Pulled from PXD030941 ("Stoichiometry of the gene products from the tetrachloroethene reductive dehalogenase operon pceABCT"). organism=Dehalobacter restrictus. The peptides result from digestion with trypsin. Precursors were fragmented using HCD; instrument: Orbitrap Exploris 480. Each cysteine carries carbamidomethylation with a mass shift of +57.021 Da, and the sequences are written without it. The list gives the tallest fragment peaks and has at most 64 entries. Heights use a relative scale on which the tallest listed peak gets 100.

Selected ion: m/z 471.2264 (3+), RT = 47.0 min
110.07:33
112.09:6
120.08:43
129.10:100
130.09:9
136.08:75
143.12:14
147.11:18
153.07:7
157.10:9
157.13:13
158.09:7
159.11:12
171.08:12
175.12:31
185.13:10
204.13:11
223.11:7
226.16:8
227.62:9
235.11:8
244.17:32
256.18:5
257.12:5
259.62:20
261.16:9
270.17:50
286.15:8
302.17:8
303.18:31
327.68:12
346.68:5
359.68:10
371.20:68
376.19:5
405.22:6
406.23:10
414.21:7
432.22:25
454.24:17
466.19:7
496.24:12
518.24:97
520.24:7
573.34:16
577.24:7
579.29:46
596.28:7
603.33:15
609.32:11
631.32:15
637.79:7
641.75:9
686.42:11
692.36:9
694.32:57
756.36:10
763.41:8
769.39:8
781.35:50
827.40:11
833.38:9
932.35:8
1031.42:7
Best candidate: RVDM[Oxidation]ISDFEQR (confidence 99%)
Mods: oxidation on M4 | Chemical formula: C58H94N18O21S | Calculated mass: 1410.6562 Da | Share of listed intensity explained: 47% | Bond coverage: 9 of 10 | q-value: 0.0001 | Protein match: Ribose-5-phosphate isomerase B (rpiB, A0A857DLZ3) | Measured neutral mass: 1410.657 Da
Identified fragments:
ion	m/z
b4	518.24
b3	371.20
y5	694.32
y6	781.35
y4	579.29
b2-NH3 2+	120.08
y1	175.12
y2	303.18
y3	432.22
b4 2+	259.62
b4-CH4SO	454.24
b5	631.32
a5	603.33
b6 2+	359.68
b7	833.38
y2-NH3	286.15
b7-CH4SO	769.39
y1-NH3	158.09
y3-H2O	414.21
imm. R-NH3	112.09
b2	256.18